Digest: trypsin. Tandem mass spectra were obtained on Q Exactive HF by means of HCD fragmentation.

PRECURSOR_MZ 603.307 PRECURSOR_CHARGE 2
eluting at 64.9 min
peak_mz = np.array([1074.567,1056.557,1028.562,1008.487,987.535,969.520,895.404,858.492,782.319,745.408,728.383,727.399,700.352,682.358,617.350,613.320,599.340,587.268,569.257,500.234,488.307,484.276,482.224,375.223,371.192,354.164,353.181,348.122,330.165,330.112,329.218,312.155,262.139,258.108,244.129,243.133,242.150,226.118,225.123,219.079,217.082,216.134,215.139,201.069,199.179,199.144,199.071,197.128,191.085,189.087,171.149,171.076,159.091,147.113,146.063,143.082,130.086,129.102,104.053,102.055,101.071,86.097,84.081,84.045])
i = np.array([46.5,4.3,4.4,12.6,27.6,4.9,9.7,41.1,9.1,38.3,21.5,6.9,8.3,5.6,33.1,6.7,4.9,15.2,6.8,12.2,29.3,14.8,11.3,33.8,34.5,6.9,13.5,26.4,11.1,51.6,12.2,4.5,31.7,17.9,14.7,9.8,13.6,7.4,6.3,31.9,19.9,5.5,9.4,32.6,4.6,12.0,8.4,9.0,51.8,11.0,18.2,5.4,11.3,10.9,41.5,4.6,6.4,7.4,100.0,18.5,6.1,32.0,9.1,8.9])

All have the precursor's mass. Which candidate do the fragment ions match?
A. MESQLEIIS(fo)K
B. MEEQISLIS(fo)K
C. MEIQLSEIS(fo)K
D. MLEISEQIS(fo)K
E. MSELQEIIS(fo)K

MSELQEIIS(fo)K, choice E. Ion matches (b and y): 8 for A, 5 for B, 4 for C, 4 for D and 11 for E.

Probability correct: 90%
Interpreted peaks: 84.045 = immonium E-18; 84.081 = immonium K-17; 86.097 = immonium L/I; 101.071 = immonium Q; 102.055 = immonium E; 104.053 = immonium M; 129.102 = y1-18; 130.086 = y1-17; 147.113 = y1; 189.087 = internal-SE-28; 191.085 = a2; 199.071 = internal-SE-18; 201.069 = b2-18; 215.139 = internal-EL-28; 217.082 = internal-SE; 219.079 = b2; 225.123 = internal-EL-18; 242.150 = internal-LQ; 243.133 = internal-EL; 244.129 = y2-18; 258.108 = internal-QE; 262.139 = y2; 312.155 = internal-SEL-18; 330.112 = b3-18; 330.165 = internal-SEL; 348.122 = b3; 353.181 = internal-ELQ-18; 371.192 = internal-ELQ; 375.223 = y3; 484.276 = internal-LQEI; 488.307 = y4; 500.234 = internal-ELQE; 599.340 = y5-18; 617.350 = y5; 727.399 = y6-18; 728.383 = y6-17; 745.408 = y6; 858.492 = y7; 969.520 = y8-18; 987.535 = y8; 1056.557 = y9-18; 1074.567 = y9